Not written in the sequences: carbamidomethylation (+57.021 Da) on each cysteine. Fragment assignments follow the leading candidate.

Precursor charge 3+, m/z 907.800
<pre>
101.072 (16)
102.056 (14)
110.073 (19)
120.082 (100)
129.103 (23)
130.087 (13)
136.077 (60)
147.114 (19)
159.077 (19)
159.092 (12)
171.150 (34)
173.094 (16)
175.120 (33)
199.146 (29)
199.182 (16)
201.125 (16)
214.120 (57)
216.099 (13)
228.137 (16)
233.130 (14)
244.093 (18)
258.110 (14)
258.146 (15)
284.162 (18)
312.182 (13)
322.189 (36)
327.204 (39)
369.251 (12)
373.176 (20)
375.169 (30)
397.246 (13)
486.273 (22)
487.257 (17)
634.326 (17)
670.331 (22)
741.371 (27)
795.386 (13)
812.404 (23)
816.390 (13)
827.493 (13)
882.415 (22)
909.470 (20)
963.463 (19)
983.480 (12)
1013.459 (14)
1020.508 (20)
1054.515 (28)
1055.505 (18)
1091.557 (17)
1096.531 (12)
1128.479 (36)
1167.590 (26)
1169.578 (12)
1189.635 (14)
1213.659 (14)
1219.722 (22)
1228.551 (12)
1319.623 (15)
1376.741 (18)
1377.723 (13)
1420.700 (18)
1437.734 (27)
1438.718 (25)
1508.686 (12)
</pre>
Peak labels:
175.120,y(1)
312.182,y(2)
670.331,y(6)
741.371,y(7)
812.404,y(8)
1054.515,y(10)
1167.590,y(11)
1437.734,y(14)
159.077,b(2)
258.146,b(3)
373.176,b(4)
795.386,y(8)-NH3
1420.700,y(14)-NH3
909.470,y(18)-H2O++
983.480,b(10)-H2O
1438.718,b(15)-NH3
327.204,int. NVL
101.072,imm. Q
102.056,imm. E
110.073,imm. H
Matches:
- TGVDASLIEDVAIGNVLNQAAGATEHR, 90%
Mods: none; Share of listed intensity explained: 31%; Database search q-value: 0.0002; From protein: acetyl-CoA C-acyltransferase (POT1, A0A1D8PRL6); Location: 65-91; Observed mass: 2720.378 Da

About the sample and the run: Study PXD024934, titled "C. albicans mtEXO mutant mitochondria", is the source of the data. Material from Candida albicans was analysed. Recorded for this sample: material: isolated mitochondria; extract: FASP trypsin digest. The enzyme used for digestion was trypsin. Fragmentation by HCD; spectra measured on LTQ Orbitrap Elite.